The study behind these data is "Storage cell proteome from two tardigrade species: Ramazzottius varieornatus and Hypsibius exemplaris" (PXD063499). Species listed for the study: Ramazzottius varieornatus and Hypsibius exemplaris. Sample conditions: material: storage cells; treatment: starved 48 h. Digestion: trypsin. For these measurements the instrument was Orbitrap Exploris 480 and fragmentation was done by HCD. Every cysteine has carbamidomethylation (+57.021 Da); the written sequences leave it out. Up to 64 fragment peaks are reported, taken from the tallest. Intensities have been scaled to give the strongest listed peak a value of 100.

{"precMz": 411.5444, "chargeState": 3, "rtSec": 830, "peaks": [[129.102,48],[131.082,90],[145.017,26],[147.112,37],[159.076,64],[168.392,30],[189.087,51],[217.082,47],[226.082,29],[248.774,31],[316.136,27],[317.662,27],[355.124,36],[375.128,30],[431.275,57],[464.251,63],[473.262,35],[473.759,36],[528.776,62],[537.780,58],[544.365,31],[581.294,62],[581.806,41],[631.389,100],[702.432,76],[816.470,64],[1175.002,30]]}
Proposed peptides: {"ASEENASIQRK": "high, 99%"}
Modifications: none | Elemental formula: C49H85N17O20 | Monoisotopic mass: 1231.6157 Da | Source protein: UPAR/Ly6 domain-containing protein (RvY_17108-1, A0A1D1W1V6) | Taxon: Ramazzottius varieornatus | Peptide ends: one end was not made by the enzyme
Peak identities: y1-H2O at 129.102; a2 at 131.082; y1 at 147.112; b2 at 159.076; internal SE-CO at 189.087; internal SE at 217.082; y3 at 431.275; y8-H2O(2+) at 464.251; y8(2+) at 473.262; y8(2+) 13C at 473.759; y9-H2O(2+) at 528.776; y9(2+) at 537.780; y4 at 544.365; y10(2+) at 581.294; y5 at 631.389; y6 at 702.432; y7 at 816.470